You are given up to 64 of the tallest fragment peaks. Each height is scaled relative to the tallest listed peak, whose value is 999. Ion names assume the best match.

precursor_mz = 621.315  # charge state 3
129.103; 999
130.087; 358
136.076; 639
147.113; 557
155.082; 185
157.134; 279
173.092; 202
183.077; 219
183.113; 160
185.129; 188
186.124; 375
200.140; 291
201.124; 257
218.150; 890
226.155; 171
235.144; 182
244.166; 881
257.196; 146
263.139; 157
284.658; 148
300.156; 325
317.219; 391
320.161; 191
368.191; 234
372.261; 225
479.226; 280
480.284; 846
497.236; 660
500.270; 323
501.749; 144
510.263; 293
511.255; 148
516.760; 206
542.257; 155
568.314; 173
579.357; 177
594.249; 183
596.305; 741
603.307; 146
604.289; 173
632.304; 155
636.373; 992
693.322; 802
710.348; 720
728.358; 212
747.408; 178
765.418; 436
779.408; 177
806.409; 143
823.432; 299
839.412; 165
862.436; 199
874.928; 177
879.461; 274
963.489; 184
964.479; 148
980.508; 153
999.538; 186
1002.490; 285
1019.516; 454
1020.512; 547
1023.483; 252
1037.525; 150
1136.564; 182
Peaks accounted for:
- y1-H2O, 129.10
- y1-NH3, 130.09
- y1, 147.11
- a2, 157.13
- b2, 185.13
- y2-H2O, 226.16
- y2, 244.17
- b3, 300.16
- y3, 372.26
- y6, 779.41
- y14²⁺, 839.41
- y15²⁺, 874.93
- y8, 1023.48
- y9, 1136.56
Top hit: IADLQNALDEC(+47.98)QKKPK
Confidence: high
Mods: trioxidation on C11
Explained intensity: 24%
Taxon: Segatella baroniae
Stretches of unproven order: L4-A7, D9-E10, C11-K13

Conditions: Species: Segatella baroniae B14. Sample details: strain: B14; material: cells; medium: M2-B. The digest was prepared with trypsin. For these measurements the instrument was Q Exactive HF and fragmentation was done by HCD.